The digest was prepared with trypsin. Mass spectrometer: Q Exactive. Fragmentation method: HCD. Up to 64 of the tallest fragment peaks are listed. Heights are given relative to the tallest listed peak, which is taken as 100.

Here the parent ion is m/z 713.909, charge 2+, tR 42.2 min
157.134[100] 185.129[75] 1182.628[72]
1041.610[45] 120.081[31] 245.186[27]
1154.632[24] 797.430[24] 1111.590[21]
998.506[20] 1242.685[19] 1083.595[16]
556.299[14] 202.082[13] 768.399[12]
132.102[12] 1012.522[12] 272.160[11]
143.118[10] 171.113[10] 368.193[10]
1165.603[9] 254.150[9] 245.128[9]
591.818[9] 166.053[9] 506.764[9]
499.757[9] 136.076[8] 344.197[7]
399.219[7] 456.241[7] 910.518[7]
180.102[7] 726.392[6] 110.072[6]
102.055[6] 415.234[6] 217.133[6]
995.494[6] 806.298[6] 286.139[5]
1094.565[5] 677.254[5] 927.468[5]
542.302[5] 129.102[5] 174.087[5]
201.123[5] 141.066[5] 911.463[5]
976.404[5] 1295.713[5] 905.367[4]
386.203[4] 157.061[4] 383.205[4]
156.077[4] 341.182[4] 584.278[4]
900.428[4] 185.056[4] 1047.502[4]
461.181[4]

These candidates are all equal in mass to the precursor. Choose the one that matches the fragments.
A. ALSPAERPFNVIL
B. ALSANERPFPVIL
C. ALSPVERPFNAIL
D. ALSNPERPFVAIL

D
For the b and y ions, the match counts are 8 for A, 8 for B, 10 for C and 15 for D.

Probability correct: 0.99
Assignments: imm. E (102.055) | imm. F (120.081) | y1 (132.102) | internal VA-CO (143.118) | a2 (157.134) | internal VA (171.113) | internal SN-CO (174.087) | b2 (185.129) | internal LS (201.123) | internal SN (202.082) | internal PF-CO (217.133) | internal PF (245.128) | y2 (245.186) | b3-H2O (254.150) | b3 (272.160) | internal PFV (344.197) | b4-H2O (368.193) | internal PER (383.205) | b4 (386.203) | internal PFVA (415.234) | b9^2 (506.764) | b10^2 (556.299) | b11^2 (591.818) | internal PERPFV (726.392) | b7 (768.399) | b9-NH3 (995.494) | b9 (1012.522) | y9 (1041.610) | a10 (1083.595) | b10-NH3 (1094.565) | b10 (1111.590) | a11 (1154.632) | b11-NH3 (1165.603) | b11 (1182.628) | y11 (1242.685) | b12 (1295.713)